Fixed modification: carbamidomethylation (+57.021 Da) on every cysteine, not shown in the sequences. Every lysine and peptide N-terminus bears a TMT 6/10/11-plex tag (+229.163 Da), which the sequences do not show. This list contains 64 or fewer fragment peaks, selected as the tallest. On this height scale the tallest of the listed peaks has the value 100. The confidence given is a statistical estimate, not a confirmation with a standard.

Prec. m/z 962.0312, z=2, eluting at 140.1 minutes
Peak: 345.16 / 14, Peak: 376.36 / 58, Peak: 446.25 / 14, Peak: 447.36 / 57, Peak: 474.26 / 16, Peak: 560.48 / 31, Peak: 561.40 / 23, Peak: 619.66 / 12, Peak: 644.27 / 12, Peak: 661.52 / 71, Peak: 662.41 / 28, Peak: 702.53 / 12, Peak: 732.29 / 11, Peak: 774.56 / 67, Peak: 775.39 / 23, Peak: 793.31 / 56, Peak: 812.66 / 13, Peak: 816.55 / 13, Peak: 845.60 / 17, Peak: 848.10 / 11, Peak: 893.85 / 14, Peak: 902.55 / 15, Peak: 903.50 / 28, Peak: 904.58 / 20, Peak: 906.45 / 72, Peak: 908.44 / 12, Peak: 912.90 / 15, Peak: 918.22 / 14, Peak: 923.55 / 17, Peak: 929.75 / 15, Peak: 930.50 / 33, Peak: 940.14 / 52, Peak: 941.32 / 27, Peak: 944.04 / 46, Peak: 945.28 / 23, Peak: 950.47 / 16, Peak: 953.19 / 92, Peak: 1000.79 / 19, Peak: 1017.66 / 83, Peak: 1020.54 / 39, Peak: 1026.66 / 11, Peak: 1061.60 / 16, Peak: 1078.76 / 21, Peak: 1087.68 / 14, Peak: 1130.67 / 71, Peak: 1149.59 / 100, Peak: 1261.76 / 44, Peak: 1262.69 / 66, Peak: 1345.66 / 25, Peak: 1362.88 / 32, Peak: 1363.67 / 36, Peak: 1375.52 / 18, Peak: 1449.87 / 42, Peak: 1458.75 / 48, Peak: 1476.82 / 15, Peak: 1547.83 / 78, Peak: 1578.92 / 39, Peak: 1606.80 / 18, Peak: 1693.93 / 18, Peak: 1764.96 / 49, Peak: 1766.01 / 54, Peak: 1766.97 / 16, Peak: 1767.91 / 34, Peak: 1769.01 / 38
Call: DESTMINEITLAK
Assignment confidence: 99%
Other contenders: n/a
Elemental formula: C77[13C]8H145N17[15N]2O28S
Cleavages seen: 12 of 12
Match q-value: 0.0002
Matched peaks:
  1149.59 b8
  953.19 p-H2O²⁺
  1017.66 y7
  1547.83 b12
  906.45 b6
  661.52 y4
  1130.67 y8
  774.56 y5
  1262.69 b9
  376.36 y1
  447.36 y2
  793.31 b5
  1458.75 b11-H2O
  1261.76 y9
  1449.87 y11
  1020.54 b7
  1578.92 y12
  1363.67 b10
  1362.88 y10
  560.48 y3
  903.50 y6
  662.41 b4
  1345.66 b10-H2O
  904.58 y6 M+1
  474.26 b2
  1476.82 b11
  345.16 b1
  446.25 a2
  644.27 b4-H2O

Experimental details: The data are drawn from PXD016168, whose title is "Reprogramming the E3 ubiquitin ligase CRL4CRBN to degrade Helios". The origin of the sample is Homo sapiens. Digestion was done with trypsin. Fragment spectra were generated by CID and measured on Orbitrap Fusion Lumos. MS2 resolution: low (0.5 m/z tolerance).